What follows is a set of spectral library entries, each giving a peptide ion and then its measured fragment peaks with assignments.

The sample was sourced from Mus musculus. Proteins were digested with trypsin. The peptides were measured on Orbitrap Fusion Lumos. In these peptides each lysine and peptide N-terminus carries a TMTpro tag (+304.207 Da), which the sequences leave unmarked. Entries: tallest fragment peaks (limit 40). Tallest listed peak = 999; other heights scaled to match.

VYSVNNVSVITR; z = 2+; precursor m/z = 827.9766
110.071 129
175.118 289 <y1>
230.169 177
233.179 84
271.128 80
305.214 224 <whole tag>
376.287 263 <a1>
379.215 63
399.187 90
404.282 482 <b1>
451.319 213
564.404 120
567.346 116 <b2>
575.351 71 <y5>
593.840 64
607.283 62
633.370 75
639.383 355
654.378 126 <b3>
677.486 63
753.446 156 <b4>
850.368 76
867.489 134 <b5>
902.506 109 <y8>
979.405 91
981.532 251 <b6>
1001.573 86 <y9>
1049.617 154
1080.598 104 <b7>
1088.605 215 <y10>
1092.494 59
1167.632 84 <b8>
1251.670 574 <y11>
1350.738 85
1422.766 70
1425.786 138
1476.787 112
1480.802 148
1493.810 461
1494.808 999
Probability correct: 99%

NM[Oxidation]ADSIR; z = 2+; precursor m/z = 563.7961
110.072 59
166.060 39
175.118 184 <y1>
230.169 124
233.179 67
288.202 29 <y2>
295.103 62
305.213 159 <whole tag>
323.223 44
366.140 53
375.234 266 <y3>
388.287 89
391.261 71 <a1>
419.256 62 <b1>
431.707 29
451.318 91
478.222 43
525.284 47
534.291 55
536.297 36
561.297 28 <y5>
579.388 51
688.356 128 <b4-CH4SO>
752.358 33 <b4>
764.981 68
775.387 46 <b5-CH4SO>
839.384 32 <b5>
888.453 33
901.448 80
902.447 235
907.466 333
935.456 27
965.534 42
966.529 97
966.618 53
971.461 48
980.600 58
991.547 102
1062.583 999
1111.558 40
Probability correct: 98%

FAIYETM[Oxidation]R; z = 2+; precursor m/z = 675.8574
110.071 48
136.076 57 <Imm-Y>
158.092 35 <y1-NH3>
175.119 160 <y1>
230.170 71
232.141 73
241.130 34
258.156 24 <y2-CH4SO>
272.172 26
305.215 51 <whole tag>
316.161 35
323.225 21
341.157 23
359.204 108 <y3-CH4SO>
423.202 24 <y3>
424.289 59 <a1>
451.321 34
452.283 96 <b1>
523.320 127 <b2>
608.409 40 <a3>
636.404 213 <b3>
651.310 36 <y5-CH4SO>
771.471 46 <a4>
799.467 137 <b4>
835.431 73 <y7-CH4SO>
842.509 30
928.509 95 <b5>
967.517 27
982.500 32
1029.557 26 <b6>
1054.538 22
1057.543 51
1108.548 20
1125.568 192
1173.605 28
1190.571 30
1191.708 27
1242.681 23
1286.707 999
1335.684 33
Probability correct: 99%

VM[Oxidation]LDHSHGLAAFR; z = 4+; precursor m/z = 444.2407
110.071 661 <Imm-H>
120.080 176 <Imm-F>
143.118 102
158.092 100 <y1-NH3>
175.118 319 <y1>
179.092 54
188.647 108
190.097 80
197.103 68 <internal HS-CO>
225.098 162 <internal HS>
253.093 167 <internal DH>
305.161 149 <y2-NH3>
305.214 313 <whole tag>
322.187 121 <y2>
323.225 78
340.125 50 <internal DHS>
376.197 55 <y3-NH3>
376.288 264 <a1>
393.224 267 <y3>
404.283 999 <b1>
451.320 59
461.258 46
464.261 654 <y4>
487.320 130 <b2-CH4SO>
551.318 139 <b2>
572.409 140
577.345 131 <y5>
634.366 380 <y6>
715.430 135 <b4-CH4SO>
771.425 241 <y7>
779.428 70 <b4>
858.457 202 <y8>
995.518 55 <y9>
1030.574 55
1048.585 232
1110.545 47 <y10>
1112.583 128
1133.601 72 <b8-CH4SO>
1197.601 95 <b8>
1330.846 157
Probability correct: 99%

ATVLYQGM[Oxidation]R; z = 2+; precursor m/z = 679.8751
136.076 49 <Imm-Y>
158.092 43 <y1-NH3>
175.119 88 <y1>
230.170 83
298.151 33
305.214 57 <whole tag>
315.177 25 <y3-CH4SO>
348.257 26 <a1>
376.251 86 <b1>
404.283 45
426.210 27
451.320 33
477.299 66 <b2>
548.373 44 <a3>
576.367 140 <b3>
606.299 30 <y5-CH4SO>
667.394 22
689.452 192 <b4>
719.382 30 <y6-CH4SO>
818.451 30 <y7-CH4SO>
824.519 40 <a5>
852.515 80 <b5>
919.499 74 <y8-CH4SO>
956.503 43
980.573 36 <b6>
990.536 34
1037.594 31 <b7>
1062.570 27
1065.581 63
1116.584 36
1133.607 180
1134.606 414
1137.619 376
1162.602 25
1181.642 50
1198.616 45
1209.689 23
1222.723 29
1294.744 999
1343.719 37
Probability correct: 99%

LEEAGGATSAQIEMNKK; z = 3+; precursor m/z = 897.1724
175.118 142
230.170 734
305.214 667 <whole tag>
388.287 189
390.303 167 <a1>
418.299 701 <b1>
431.236 195
451.320 628 <y1>
462.231 233
466.754 161
517.277 203
547.341 431 <b2>
551.788 233
676.383 742 <b3>
747.421 476 <b4>
804.443 548 <b5>
848.449 218
861.463 597 <b6>
883.623 289 <y2>
888.443 473
932.498 462 <b7>
997.664 288 <y3>
1033.546 250 <b8>
1102.569 155 <b9-H2O>
1120.590 337 <b9>
1128.706 428 <y4>
1191.613 245 <b10>
1231.173 167
1256.675 199
1257.740 382 <y5>
1264.682 147
1319.675 299 <b11>
1331.672 151
1370.832 285 <y6>
1561.816 146 <b13>
1630.889 201
1792.896 999
2516.390 211
2529.363 479
2672.489 224
Probability correct: 99%